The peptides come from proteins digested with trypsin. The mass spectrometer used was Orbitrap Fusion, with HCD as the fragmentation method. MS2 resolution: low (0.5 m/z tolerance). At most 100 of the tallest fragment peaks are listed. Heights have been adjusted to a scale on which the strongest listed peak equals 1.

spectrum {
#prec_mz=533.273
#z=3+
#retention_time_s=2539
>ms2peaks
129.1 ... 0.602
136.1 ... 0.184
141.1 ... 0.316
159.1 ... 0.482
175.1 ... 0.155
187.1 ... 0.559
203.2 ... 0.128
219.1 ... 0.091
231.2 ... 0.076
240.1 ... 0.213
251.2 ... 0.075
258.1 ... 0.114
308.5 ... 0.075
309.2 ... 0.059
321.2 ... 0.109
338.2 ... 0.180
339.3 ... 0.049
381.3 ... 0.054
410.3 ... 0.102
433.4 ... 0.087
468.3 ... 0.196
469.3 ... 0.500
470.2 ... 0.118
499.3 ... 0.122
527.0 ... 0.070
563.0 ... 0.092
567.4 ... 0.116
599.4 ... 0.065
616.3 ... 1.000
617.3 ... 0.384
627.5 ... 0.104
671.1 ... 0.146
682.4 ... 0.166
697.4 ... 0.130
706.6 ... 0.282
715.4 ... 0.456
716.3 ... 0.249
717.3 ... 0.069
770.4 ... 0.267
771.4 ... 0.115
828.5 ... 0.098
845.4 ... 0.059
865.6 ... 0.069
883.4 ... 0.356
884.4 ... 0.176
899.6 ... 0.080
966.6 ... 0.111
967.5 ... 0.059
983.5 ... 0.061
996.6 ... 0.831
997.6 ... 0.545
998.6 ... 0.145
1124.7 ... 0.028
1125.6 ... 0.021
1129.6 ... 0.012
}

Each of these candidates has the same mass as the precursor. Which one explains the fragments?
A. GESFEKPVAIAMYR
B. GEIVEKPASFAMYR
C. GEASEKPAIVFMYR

Option: C; peptide: GEASEKPAIVFMYR.

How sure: 0.99
Peak assignments: 136.1 immonium Y | 159.1 a(2) | 175.1 y(1) | 187.1 b(2) | 240.1 b(3)-18 | 258.1 b(3) | 321.2 y(2)-17 | 338.2 y(2) | 433.4 b(9)-18(2+) | 469.3 y(3) | 470.2 y(3) iso1 | 563.0 y(9)(2+) | 599.4 y(4)-17 | 616.3 y(4) | 617.3 y(4) iso1 | 627.5 y(10)(2+) | 671.1 y(11)(2+) | 697.4 y(12)-18(2+) or y(5)-18 | 706.6 y(12)(2+) | 715.4 y(5) | 716.3 y(5) iso1 | 770.4 b(8) | 771.4 b(8) iso1 | 828.5 y(6) | 865.6 b(9)-18 | 883.4 b(9) | 884.4 b(9) iso1 | 899.6 y(7) | 996.6 y(8) | 997.6 y(8) iso1 | 1124.7 y(9) | 1125.6 y(9) iso1 | 1129.6 b(11)